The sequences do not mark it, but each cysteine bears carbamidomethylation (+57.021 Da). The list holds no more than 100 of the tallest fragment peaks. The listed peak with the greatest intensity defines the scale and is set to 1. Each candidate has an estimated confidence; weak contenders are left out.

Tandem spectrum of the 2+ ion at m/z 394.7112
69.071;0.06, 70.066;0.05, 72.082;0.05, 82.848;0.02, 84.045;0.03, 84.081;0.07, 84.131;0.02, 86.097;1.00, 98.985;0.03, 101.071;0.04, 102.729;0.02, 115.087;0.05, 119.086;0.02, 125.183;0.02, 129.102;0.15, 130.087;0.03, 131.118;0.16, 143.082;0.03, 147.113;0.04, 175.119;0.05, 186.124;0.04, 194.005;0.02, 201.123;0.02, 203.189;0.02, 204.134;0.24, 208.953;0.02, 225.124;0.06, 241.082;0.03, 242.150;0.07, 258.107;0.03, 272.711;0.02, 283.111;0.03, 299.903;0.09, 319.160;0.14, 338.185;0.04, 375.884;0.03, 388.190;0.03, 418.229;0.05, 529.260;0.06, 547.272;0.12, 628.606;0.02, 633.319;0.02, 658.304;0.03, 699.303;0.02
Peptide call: IQEVDGK
Probability: 99%
Mods: none
Formula: C33H57N9O13
Calculated mass: 787.4076 Da
Share of listed intensity explained: 71%
Backbone bonds with an ion: 5 of 6
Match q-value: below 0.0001
Organism: Bacillus atrophaeus
Neutral mass: 787.408 Da
Matched peaks: [(147.113, "y1"), (204.134, "y2"), (319.160, "y3"), (418.229, "y4"), (547.272, "y5"), (242.150, "b2"), (129.102, "y1-18"), (130.087, "y1-17"), (186.124, "y2-18"), (529.260, "y5-18"), (658.304, "y6-17"), (225.124, "b2-17"), (258.107, "int. QE"), (72.082, "imm. V"), (84.045, "imm. E-18"), (84.081, "imm. K-17"), (86.097, "imm. L/I"), (101.071, "imm. Q")]

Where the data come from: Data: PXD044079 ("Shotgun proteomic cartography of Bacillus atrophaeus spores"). Sampled organism(s): Bacillus atrophaeus ATCC 9372. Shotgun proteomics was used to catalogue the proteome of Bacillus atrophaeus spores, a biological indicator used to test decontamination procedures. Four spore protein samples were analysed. Sample details: strain: ATCC 9372; material: spores; extract: SDS-PAGE single band, trypsin digest. Enzymatic digestion was performed using trypsin. Data were collected on Q Exactive HF.